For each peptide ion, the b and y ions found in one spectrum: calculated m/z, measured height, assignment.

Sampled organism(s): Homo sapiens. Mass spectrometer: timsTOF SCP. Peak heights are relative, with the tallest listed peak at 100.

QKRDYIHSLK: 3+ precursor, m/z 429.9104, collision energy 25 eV
299.19 (14) "y(5)++", 346.18 (13) "b(5)++", 380.72 (14) "y(6)++",
402.72 (14) "b(6)++", 471.25 (15) "b(7)++", 484.29 (100) "y(4)+",
528.29 (4) "b(4)+", 571.31 (8) "b(9)++", 580.33 (11) "y(9)++",
597.37 (37) "y(5)+", 691.35 (7) "b(5)+", 804.44 (6) "b(6)+"

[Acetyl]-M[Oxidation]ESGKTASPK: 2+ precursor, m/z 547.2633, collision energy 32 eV
244.17 (45) "y(2)+", 331.20 (38) "y(3)+", 503.28 (28) "y(5)+",
591.24 (26) "b(5)+", 692.29 (30) "b(6)+", 763.33 (43) "b(7)+",
850.36 (100) "b(8)+"

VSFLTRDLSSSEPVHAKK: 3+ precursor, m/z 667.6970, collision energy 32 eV
173.63 (5) "y(3)++", 275.21 (59) "y(2)+", 334.18 (60) "b(3)+",
340.22 (74) "y(6)++", 346.24 (59) "y(3)+", 352.71 (66) "b(6)++",
404.74 (77) "y(7)++", 448.25 (61) "y(8)++", 466.76 (59) "b(8)++",
483.30 (35) "y(4)+", 491.77 (87) "y(9)++", 535.29 (95) "y(10)++",
553.80 (70) "b(10)++", 582.37 (85) "y(5)+", 679.42 (96) "y(6)+",
704.41 (46) "b(6)+", 727.39 (79) "y(13)++", 777.92 (100) "y(14)++",
808.47 (44) "y(7)+", 819.44 (43) "b(7)+", 828.42 (54) "b(15)++",
834.46 (51) "y(15)++", 863.94 (66) "b(16)++", 895.50 (58) "y(8)+",
907.99 (54) "y(16)++", 927.99 (36) "b(17)++", 932.52 (48) "b(8)+",
951.51 (37) "y(17)++", 982.53 (57) "y(9)+", 1019.55 (64) "b(9)+",
1069.56 (26) "y(10)+", 1106.58 (36) "b(10)+", 1322.66 (33) "b(12)+"